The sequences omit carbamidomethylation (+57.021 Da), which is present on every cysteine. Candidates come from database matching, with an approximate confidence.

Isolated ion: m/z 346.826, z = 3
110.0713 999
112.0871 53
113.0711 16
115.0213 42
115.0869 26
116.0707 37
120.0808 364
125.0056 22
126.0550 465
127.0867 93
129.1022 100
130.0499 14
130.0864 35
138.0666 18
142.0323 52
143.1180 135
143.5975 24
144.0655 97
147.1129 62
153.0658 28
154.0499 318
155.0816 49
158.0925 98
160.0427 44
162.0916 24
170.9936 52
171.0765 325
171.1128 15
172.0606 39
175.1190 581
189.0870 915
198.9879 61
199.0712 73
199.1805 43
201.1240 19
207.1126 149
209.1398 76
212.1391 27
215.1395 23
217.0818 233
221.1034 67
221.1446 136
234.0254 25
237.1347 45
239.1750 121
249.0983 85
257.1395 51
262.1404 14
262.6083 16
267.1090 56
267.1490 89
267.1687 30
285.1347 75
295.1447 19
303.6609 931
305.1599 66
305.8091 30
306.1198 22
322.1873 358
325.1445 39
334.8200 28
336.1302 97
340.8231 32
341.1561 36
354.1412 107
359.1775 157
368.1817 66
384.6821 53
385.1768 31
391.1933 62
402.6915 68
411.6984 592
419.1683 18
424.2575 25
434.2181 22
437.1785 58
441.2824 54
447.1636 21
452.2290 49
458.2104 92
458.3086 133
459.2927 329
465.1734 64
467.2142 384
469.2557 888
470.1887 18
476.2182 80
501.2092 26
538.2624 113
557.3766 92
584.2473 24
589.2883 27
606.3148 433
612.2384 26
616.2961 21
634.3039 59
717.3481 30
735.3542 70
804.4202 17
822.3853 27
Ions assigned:
110.0713,Imm-H
303.6609,y4++
189.0870,a2+
469.2557,y3+
411.6984,y6++
175.1190,y1+
606.3148,y4+
467.2142,y7-H2O++
120.0808,Imm-F
322.1873,y2+
217.0818,b2+
359.1775,y5-H2O++
354.1412,int(SEH)
158.0925,y1-NH3+
336.1302,int(SEH-H2O)
249.0983,int(EH-H2O)
476.2182,y7++
285.1347,int(HF)
199.0712,b2-H2O+
735.3542,y5+
402.6915,y6-H2O++
305.1599,y2-NH3+
368.1817,y5++
267.1090,int(EH)
112.0871,Imm-R-NH3
257.1395,int(HF-CO)
452.2290,y3-NH3+
341.1561,precursor-H2O+++ 13C
340.8231,precursor-H2O+++
717.3481,y5-H2O+
589.2883,y4-NH3+
822.3853,y6+
501.2092,int(SEHF)
295.1447,y4-NH3++
Proposed sequence: SESEHFFR [very high]
Modified residues: none
Theoretical neutral mass: 1037.4567 Da
Share of listed intensity explained: 64%
Bond coverage: 7 of 7
Source protein: Serine-protein kinase ATM (ATM, Q13315)
Measured neutral mass: 1037.456 Da
Peptide ends: one end was not made by the enzyme
Order not shown by the fragments: none

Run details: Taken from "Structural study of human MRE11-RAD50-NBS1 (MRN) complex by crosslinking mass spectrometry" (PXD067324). In terms of species, the sample is from Homo sapiens. Protease used: trypsin. Instrument = Orbitrap Exploris 480. Fragments with a clear isotope pattern were recalculated as singly charged ions.